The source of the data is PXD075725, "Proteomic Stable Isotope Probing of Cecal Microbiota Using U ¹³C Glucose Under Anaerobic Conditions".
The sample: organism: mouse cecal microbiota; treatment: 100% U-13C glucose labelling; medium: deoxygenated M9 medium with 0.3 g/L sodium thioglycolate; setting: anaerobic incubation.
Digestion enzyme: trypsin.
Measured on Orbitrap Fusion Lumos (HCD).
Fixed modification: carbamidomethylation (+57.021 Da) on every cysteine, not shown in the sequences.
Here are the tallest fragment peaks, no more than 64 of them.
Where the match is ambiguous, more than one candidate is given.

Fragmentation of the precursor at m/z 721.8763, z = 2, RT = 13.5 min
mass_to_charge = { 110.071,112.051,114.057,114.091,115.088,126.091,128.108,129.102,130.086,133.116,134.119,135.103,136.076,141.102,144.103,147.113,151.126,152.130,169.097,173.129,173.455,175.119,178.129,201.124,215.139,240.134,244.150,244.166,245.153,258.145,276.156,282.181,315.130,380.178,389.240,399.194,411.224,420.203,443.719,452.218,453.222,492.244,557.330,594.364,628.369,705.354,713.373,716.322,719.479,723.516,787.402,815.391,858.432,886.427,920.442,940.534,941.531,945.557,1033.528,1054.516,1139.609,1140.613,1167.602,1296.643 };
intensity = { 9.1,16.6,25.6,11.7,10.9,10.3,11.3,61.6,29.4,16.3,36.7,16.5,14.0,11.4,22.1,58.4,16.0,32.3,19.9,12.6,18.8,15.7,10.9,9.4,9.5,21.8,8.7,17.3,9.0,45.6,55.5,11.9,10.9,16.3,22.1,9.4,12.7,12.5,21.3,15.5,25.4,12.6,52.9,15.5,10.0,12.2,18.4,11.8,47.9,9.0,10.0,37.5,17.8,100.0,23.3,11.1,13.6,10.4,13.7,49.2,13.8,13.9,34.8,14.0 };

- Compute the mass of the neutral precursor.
  Taking the proton mass 1.00728 off the m/z and then multiplying by 2 gives 1441.738 Da.

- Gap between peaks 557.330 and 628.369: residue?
  Observed difference: 71.039. Matching residue: alanine (A). Residue mass: 71.037.

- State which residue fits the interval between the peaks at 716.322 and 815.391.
  Gap 99.069: valine (V), residue mass 99.068.

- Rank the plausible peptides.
    REEEATVAPAIEK 0.99

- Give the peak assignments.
  129.102 [y1-H2O], 130.086 [y1-NH3], 141.102 [internal AP-CO], 147.113 [y1], 169.097 [internal AP], 173.129 [internal TV-CO], 201.124 [internal TV], 240.134 [internal APA], 258.145 [y2-H2O], 276.156 [y2], 282.181 [internal PAI], 389.240 [y3], 399.194 [b7-H2O++], 411.224 [internal PAIE], 443.719 [b8++], 492.244 [b9++], 557.330 [y5], 628.369 [y6], 716.322 [b6], 815.391 [b7], 858.432 [a8], 886.427 [b8], 1054.516 [b10], 1139.609 [a11], 1140.613 [a11 isotope], 1167.602 [b11], 1296.643 [b12]

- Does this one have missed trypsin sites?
  The enzyme failed to cut after R1, giving a count of 1.

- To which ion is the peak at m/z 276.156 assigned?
  m/z 276.156: y2, the last 2 residues (EK), charge 1+.